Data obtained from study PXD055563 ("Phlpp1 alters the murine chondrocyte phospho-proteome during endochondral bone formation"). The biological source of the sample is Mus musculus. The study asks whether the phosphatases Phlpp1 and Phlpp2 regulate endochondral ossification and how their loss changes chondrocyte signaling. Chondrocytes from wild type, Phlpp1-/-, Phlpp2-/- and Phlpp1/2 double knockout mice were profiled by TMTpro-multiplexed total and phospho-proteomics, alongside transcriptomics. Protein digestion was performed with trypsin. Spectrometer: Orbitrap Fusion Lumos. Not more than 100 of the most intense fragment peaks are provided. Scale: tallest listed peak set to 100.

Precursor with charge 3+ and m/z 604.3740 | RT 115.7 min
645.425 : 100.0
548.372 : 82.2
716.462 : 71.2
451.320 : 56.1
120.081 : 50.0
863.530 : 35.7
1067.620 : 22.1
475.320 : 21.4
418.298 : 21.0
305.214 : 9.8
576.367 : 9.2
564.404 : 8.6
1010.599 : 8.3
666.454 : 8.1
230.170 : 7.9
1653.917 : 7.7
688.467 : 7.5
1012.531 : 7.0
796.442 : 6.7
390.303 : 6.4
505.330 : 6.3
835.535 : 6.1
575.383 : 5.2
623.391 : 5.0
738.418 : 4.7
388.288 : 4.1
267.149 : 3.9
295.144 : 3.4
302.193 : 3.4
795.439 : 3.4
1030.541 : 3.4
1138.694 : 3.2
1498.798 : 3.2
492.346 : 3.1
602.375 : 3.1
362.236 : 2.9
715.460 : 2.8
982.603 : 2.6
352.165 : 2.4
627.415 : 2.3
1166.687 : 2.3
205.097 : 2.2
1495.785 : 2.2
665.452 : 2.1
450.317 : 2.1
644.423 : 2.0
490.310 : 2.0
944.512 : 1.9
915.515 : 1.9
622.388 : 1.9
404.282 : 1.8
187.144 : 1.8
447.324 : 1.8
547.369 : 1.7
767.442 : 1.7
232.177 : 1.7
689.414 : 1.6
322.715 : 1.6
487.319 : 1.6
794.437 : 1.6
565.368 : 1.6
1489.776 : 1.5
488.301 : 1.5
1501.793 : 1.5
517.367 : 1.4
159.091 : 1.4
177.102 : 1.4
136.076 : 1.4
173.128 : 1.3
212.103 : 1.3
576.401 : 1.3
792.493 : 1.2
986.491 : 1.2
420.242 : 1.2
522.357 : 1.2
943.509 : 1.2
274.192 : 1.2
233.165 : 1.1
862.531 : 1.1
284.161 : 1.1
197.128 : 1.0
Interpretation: (tmtpro)-IGQLFFGVPPK(tmtpro)
Estimated confidence: 99%
Alternative assignments: none
Chemical formula: C76[13C]14H141N15[15N]4O19
Precursor mass error: -0.0 ppm
Bonds covered: 9 of 10
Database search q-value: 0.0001
From protein: Golgi to ER traffic protein 4 homolog (Get4, Q9D1H7)
Organism: Mus musculus
Stretches of unproven order: Q3-L4
Fragment ions: 120.08 imm F, 177.10 internal-FG-CO, 197.13 internal-VP, 205.10 internal-FG, 267.15 internal-FF-CO, 295.14 internal-FF, 305.21 tag ion, 352.17 internal-FFG, 390.30 a1+, 418.30 b1+, 447.32 a2+, 451.32 y1+, 475.32 b2+, 548.37 y2+, 575.38 a3+, 627.42 y3-H2O+, 645.43 y3+, 688.47 a4+, 716.46 b4+, 835.54 a5+, 863.53 b5+, 982.60 a6+, 1010.60 b6+, 1067.62 b7+, 1138.69 a8+, 1166.69 b8+